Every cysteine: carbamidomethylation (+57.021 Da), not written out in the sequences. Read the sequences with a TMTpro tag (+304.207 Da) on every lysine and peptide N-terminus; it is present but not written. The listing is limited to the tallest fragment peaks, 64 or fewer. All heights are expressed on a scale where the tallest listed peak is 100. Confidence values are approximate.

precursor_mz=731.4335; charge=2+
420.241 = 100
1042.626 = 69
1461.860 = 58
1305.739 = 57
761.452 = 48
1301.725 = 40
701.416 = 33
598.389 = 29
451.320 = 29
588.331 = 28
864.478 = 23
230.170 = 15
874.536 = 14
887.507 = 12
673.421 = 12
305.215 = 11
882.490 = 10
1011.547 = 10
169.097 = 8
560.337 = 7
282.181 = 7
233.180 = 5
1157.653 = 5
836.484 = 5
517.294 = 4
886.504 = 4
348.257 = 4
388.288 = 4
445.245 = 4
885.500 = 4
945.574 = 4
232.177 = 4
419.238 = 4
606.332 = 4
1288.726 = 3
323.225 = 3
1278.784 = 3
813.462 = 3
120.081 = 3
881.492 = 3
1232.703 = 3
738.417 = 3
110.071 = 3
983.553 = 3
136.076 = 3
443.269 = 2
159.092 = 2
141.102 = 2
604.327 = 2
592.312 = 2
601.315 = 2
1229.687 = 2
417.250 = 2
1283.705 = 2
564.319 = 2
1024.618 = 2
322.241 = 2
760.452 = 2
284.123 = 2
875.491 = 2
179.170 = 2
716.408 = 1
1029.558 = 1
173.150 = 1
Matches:
1. DPAIYFK [99%]
Modifications: only the fixed ones
Molecular formula: C58[13C]14H110N10[15N]4O17
Theoretical neutral mass: 1460.8524 Da
Error: +0.0 ppm
Explained intensity: 69%
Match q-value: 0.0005
Species: Rattus norvegicus
Precursor neutral mass: 1460.852 Da
Residues the ladder does not order: none
Interpreted peaks: F immonium 120.081; Y immonium 136.076; int PA-CO 141.102; int PA 169.097; int PAI 282.181; whole tag 305.215; b1+ 420.241; int PAIY 445.245; y1+ 451.320; b2+ 517.294; a3+ 560.337; b3+ 588.331; int PAIYF 592.312; y2+ 598.389; a4+ 673.421; b4+ 701.416; y3+ 761.452; a5+ 836.484; b5+ 864.478; y4+ 874.536; y5+ 945.574; a6+ 983.553; b6+ 1011.547; y6+ 1042.626; parent+ 1461.860

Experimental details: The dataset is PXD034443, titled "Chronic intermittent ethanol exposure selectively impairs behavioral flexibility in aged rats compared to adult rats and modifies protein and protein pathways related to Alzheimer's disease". The analysed material came from Rattus norvegicus. Conditions of this sample: material: hippocampus; time: young adult (8 weeks old at start); tmt mix: ethanol gavage and water gavage rats; fraction: 9. Proteolysis: trypsin. Instrument for these spectra: Q Exactive HF.